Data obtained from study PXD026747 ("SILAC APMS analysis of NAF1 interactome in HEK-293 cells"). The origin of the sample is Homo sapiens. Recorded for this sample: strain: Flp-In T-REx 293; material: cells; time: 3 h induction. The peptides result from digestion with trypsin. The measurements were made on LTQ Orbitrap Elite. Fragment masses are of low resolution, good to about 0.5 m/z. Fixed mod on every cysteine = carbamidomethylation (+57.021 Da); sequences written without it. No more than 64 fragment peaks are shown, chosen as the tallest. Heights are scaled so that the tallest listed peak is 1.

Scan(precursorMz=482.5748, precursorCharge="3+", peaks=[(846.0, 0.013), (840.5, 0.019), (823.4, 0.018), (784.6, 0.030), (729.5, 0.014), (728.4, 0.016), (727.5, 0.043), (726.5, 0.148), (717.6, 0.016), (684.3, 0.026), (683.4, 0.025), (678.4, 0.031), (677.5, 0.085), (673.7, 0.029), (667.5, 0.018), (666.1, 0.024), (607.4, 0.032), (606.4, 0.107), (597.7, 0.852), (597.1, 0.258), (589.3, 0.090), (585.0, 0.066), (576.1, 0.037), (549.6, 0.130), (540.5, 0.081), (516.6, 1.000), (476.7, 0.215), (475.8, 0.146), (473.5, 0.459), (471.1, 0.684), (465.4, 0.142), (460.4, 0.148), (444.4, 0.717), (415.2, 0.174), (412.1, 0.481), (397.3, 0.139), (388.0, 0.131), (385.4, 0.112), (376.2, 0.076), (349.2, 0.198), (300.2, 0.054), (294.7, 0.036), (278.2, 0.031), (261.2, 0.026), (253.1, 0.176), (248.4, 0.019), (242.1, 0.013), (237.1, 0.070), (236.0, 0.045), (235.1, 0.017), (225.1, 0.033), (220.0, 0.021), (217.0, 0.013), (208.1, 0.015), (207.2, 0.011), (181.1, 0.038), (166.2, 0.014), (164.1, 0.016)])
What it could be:
* DHR[Label:13C(6)]PPCAQEAPR[Label:13C(6)] (99%)
Elemental formula: C46[13C]12H92N22O19S
Monoisotopic mass: 1444.7032 Da
Precursor mass error: -0.5 ppm
Matched intensity: 60%
Backbone bonds with an ion: 8 of 11
Protein: Sequestosome-1 (SQSTM1, Q13501)
Species: Homo sapiens
Identified fragments:
ion	m/z
y(9)^2	516.6
y(10)^2	597.7
y(11)^3	444.4
prec-18^3	476.7
y(3)	349.2
b(2)	253.1
b(3)	415.2
b(8)-18^2	475.8
b(3)-18	397.3
b(9)^2	549.6
b(6)^2	385.4
y(5)	606.4
y(5)-17	589.3
y(6)	677.5
b(9)-18^2	540.5
b(6)-18^2	376.2
b(10)^2	585.0
y(1)	181.1
a(2)	225.1
y(5) isotope	607.4
y(6) isotope	678.4
y(2)	278.2
y(2)-17	261.2
y(11)^2	666.1